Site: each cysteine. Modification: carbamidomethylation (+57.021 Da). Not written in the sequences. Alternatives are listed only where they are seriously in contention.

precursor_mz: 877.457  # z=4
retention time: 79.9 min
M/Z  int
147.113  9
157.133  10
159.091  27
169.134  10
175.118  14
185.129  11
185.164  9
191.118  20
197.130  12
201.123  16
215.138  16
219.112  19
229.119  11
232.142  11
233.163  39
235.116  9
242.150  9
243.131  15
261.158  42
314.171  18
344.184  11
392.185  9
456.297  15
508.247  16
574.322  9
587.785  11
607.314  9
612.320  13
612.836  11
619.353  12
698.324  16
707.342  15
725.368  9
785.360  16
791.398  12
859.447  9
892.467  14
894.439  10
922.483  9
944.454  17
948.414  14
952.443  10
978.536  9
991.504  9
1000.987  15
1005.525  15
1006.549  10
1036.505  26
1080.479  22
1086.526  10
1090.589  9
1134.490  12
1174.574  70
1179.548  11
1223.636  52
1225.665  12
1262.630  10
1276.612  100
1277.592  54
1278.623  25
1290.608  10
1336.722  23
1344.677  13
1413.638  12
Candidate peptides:
1. AFLTGPHISLADLVAITELMHPVGAGCQVFEGR (confidence 90%)
Modifications: only the fixed ones; Monoisotopic mass: 3505.7850 Da; Backbone bonds with an ion: 15 of 32; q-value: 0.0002; From protein: Glutathione S-transferase theta-1 (GSTT1, P30711); Position in protein: 156-188; Precursor neutral mass: 3505.799 Da
Annotated peaks:
m/z 175.118: y(1)
m/z 191.118: a(2)
m/z 219.112: b(2)
m/z 232.142: y(2)
m/z 508.247: y(4)
m/z 607.314: y(5)
m/z 612.320: b(12)^2+
m/z 619.353: int. PHISLA
m/z 698.324: y(13)-H2O^2+
m/z 707.342: y(13)^2+
m/z 944.454: y(17)^2+
m/z 952.443: y(8)
m/z 1000.987: y(18)^2+
m/z 1036.505: y(19)^2+
m/z 1080.479: y(10)
m/z 1090.589: b(11)-H2O
m/z 1179.548: y(11)
m/z 1223.636: b(12)
m/z 1276.612: y(12)
m/z 1336.722: b(13)

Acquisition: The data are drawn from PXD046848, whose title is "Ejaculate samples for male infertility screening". Derived from Homo sapiens. Digestion of the proteins employed trypsin. The measurements were made on Q Exactive HF.